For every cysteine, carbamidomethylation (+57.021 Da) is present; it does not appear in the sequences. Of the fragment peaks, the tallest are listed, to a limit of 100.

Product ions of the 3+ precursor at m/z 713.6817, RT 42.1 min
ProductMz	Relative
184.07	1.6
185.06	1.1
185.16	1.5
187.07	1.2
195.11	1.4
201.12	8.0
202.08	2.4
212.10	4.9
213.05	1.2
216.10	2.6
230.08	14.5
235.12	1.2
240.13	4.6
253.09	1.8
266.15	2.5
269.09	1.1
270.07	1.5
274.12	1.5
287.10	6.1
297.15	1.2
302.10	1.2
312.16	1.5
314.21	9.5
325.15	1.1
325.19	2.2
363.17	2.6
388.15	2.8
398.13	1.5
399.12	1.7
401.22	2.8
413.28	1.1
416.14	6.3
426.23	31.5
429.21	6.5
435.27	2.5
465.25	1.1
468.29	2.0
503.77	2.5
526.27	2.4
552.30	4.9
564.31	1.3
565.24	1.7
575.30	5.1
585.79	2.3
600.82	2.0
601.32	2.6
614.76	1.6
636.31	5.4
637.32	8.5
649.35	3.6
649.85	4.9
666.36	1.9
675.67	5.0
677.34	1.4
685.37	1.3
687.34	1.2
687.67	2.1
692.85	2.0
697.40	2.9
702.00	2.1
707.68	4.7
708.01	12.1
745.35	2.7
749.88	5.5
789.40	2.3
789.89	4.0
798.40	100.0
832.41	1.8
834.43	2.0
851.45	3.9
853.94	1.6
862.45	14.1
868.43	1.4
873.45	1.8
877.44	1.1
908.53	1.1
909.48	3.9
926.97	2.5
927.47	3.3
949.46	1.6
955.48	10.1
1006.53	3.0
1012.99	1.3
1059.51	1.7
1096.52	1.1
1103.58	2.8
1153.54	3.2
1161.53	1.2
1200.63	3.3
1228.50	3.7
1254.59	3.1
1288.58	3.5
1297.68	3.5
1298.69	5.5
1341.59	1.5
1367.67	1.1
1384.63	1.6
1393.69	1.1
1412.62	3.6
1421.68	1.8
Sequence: NN[Deamidated]GEKPNITGFDMREFLR
Probability: 95%
Chemical formula: C92H143N27O30S | Share of listed intensity explained: 66% | Bond coverage: 12 of 17 | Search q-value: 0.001 | Protein: Uncharacterized protein (CTHT_0025810, G0S681) | Organism: Chaetomium thermophilum | Measured neutral mass: 2138.023 Da | Stretches of unproven order: G10-D12, M13-R14, F16-R18
Fragment annotation:
m/z 435.27: y3
m/z 564.31: y4
m/z 851.45: y6
m/z 426.23: y6++
m/z 585.79: y9++
m/z 636.31: y10++
m/z 692.85: y11++
m/z 749.88: y12++
m/z 798.40: y13++
m/z 862.45: y14++
m/z 926.97: y15++
m/z 955.48: y16++
m/z 637.32: y16+++
m/z 1012.99: y17++
m/z 675.67: y17+++
m/z 230.08: b2
m/z 287.10: b3
m/z 416.14: b4
m/z 1288.58: b12
m/z 834.43: y6-NH3
m/z 949.46: y7-NH3
m/z 1096.52: y8-NH3
m/z 1153.54: y9-NH3
m/z 1254.59: y10-NH3
m/z 1367.67: y11-NH3
m/z 789.40: y13-H2O++
m/z 789.89: y13-NH3++
m/z 853.94: y14-NH3++
m/z 213.05: b2-NH3
m/z 269.09: b3-H2O
m/z 270.07: b3-NH3
m/z 398.13: b4-H2O
m/z 399.12: b4-NH3
m/z 202.08: a2
m/z 388.15: a4
m/z 707.68: prec-H2O+++
m/z 708.01: prec-NH3+++
m/z 187.07: int(GE)
m/z 212.10: int(PN)
m/z 302.10: int(N[Deamidated]GE)
m/z 325.19: int(PNI)
m/z 927.47: y15++ iso1

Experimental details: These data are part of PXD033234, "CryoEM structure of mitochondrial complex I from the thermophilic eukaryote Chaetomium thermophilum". Sample organism: Thermochaetoides thermophila. Protein cleavage by trypsin. The mass spectrometer used was Orbitrap Fusion Lumos, with HCD as the fragmentation method.